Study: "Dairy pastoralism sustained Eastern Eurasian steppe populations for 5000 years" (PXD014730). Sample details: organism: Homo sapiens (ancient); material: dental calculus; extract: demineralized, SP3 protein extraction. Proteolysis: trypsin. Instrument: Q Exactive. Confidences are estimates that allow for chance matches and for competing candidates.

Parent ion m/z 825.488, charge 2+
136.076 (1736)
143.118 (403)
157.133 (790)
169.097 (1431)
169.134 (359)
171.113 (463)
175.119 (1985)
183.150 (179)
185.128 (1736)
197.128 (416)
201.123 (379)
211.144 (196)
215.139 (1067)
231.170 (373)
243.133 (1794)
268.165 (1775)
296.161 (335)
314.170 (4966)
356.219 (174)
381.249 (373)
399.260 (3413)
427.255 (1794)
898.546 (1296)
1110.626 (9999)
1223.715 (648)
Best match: ELALLPDGALVVNVAR (prob. 90%)
Mods: none
Calculated monoisotopic mass: 1648.9512 Da
Backbone bonds with an ion: 6 of 15
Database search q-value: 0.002
Residues the ladder does not order: E1-L2, P6-D7, G8-A15
Explained peaks: int. VA-CO 143.118 | int. LA-CO 157.133 | int. VA 171.113 | y1 175.119 | int. LP-CO 183.150 | int. LA 185.128 | int. LP 211.144 | a2 215.139 | b2 243.133 | b3-H2O 296.161 | b3 314.170 | a4 399.260 | b4 427.255 | y9 898.546 | y11 1110.626 | y12 1223.715